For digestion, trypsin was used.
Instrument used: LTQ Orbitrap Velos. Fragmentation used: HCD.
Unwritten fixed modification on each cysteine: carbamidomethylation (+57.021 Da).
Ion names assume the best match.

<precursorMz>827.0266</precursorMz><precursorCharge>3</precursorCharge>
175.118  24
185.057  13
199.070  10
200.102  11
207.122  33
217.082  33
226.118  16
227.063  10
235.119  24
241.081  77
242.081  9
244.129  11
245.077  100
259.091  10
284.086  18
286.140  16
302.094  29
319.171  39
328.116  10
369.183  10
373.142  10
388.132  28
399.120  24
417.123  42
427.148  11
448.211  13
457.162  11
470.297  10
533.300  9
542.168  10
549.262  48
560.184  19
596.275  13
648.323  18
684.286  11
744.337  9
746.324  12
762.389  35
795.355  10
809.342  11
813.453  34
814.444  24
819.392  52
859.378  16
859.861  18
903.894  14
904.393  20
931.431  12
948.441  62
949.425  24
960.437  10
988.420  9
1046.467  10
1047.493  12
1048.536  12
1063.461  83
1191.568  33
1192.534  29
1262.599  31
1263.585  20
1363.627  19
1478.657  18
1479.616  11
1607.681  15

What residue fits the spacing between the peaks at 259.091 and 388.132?
Spacing 129.041 -> glutamate (E), residue mass 129.043.

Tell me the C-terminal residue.
That is arginine (R).

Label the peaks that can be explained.
int. DE 245.077
y10 1063.461
b2-H2O 241.081
y9 948.441
y8 819.392
y5 549.262
int. DEGD 417.123
y3 319.171
y7 762.389
y11 1191.568
int. DT 217.082
y12 1262.599
b3 388.132
y1 175.118
y17++ isotope 904.393
y13 1363.627
b5 560.184
y14 1478.657
y6 648.323
y16-NH3++ 859.861
int. GDL 286.140
y16-H2O++ 859.378
y17++ 903.894
y4 448.211
y11++ 596.275
int. AQ 200.102
int. KD 244.129
b4-H2O 427.148
y18++ 960.437
y20++ 1046.467
b2 259.091
int. DT-H2O 199.070
b5-H2O 542.168
y15-H2O++ 795.355

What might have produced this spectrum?
(+42.01)-TDEGDLAQEDTAKDEGNVTEGSR - 99%